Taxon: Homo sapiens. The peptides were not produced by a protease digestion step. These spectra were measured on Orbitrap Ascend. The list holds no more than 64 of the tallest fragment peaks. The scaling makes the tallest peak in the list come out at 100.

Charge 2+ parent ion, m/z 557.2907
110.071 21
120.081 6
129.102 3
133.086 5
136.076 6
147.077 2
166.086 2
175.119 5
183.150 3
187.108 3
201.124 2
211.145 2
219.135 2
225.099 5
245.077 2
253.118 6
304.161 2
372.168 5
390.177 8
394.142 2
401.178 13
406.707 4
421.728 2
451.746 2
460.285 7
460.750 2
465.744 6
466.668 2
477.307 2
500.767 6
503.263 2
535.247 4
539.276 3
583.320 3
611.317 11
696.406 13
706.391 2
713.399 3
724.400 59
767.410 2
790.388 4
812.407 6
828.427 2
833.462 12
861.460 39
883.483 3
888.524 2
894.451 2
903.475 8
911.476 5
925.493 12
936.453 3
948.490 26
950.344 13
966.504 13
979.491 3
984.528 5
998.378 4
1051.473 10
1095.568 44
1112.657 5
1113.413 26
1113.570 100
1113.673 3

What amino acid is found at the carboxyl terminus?
Phenylalanine, i.e. F.

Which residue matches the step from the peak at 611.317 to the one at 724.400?
They sit 113.083 apart, and that matches leucine or isoleucine (L/I) (residue mass 113.084).

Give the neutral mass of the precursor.
Result 1112.567 Da; calc: (m/z − 1.00728) × 2.

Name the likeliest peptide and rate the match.
#1 ERDPLLHSF (0.99)

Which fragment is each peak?
1113.57 prec, 724.40 b6, 861.46 b7, 948.49 b8, 110.07 imm H, 401.18 b3, 696.41 a6, 833.46 a7, 611.32 b5, 390.18 y3, 120.08 imm F, 253.12 y2, 465.74 b8-18^2+, 984.53 y8, 372.17 y3-18, 713.40 y6, 583.32 a5, 166.09 y1, 828.43 y7, 503.26 y4, 706.39 b6-18

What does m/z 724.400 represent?
At m/z 724.400 the ion is b6, which denotes the first 6 residues (ERDPLL), charge 1+.

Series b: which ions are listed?
b3, b5, b6, b7 and b8.